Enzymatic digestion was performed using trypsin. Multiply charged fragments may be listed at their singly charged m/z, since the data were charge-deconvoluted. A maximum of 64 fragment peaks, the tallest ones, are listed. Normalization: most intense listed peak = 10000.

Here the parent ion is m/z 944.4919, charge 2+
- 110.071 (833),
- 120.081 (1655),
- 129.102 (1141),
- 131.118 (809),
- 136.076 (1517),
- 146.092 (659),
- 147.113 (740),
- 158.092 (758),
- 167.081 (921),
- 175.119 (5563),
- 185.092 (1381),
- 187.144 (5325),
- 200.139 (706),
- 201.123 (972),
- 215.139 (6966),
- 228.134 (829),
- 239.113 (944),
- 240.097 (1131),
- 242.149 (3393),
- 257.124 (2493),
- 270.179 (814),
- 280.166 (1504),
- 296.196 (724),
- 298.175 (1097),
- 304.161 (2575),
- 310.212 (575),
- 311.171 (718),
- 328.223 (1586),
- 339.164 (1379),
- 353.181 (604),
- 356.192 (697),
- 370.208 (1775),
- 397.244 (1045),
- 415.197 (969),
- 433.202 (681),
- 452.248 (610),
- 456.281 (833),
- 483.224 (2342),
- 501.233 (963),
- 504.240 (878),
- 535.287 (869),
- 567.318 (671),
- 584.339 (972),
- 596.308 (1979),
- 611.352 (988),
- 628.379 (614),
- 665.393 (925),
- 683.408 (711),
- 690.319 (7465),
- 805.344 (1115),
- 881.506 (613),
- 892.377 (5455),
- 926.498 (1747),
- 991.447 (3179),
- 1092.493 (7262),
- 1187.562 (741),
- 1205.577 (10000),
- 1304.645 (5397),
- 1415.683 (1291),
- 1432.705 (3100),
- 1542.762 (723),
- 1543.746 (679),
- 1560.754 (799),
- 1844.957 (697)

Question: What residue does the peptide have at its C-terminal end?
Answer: Arginine, i.e. R.

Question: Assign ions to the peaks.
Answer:
mz,ion
175.119,y1+
304.161,y2+
433.202,y3+
504.240,y4+
690.319,y5+
805.344,y6+
892.377,y7+
991.447,y8+
1092.493,y9+
1205.577,y10+
1304.645,y11+
1432.705,y12+
1560.754,y13+
215.139,b2+
328.223,b3+
456.281,b4+
584.339,b5+
683.408,b6+
158.092,y1-NH3+
415.197,y3-H2O+
1187.562,y10-H2O+
1415.683,y12-NH3+
1542.762,y13-H2O+
1543.746,y13-NH3+
310.212,b3-H2O+
567.318,b5-NH3+
665.393,b6-H2O+
187.144,a2+
200.139,internal QV-CO
201.123,internal TV
228.134,internal QV
242.149,internal LQ
257.124,internal QQ
356.192,internal QQV
370.208,internal LQQ

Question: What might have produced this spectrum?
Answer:
#1 TLLQQVLTVSDWAEER, probability 0.99

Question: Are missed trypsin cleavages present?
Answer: The peptide contains none.

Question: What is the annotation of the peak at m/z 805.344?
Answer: Peak at m/z 805.344, assigned y6+: the last 6 residues (DWAEER), charge 1+.

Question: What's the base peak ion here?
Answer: The annotation at m/z 1205.577 is y10+, which stands for the last 10 residues (LTVSDWAEER), charge 1+.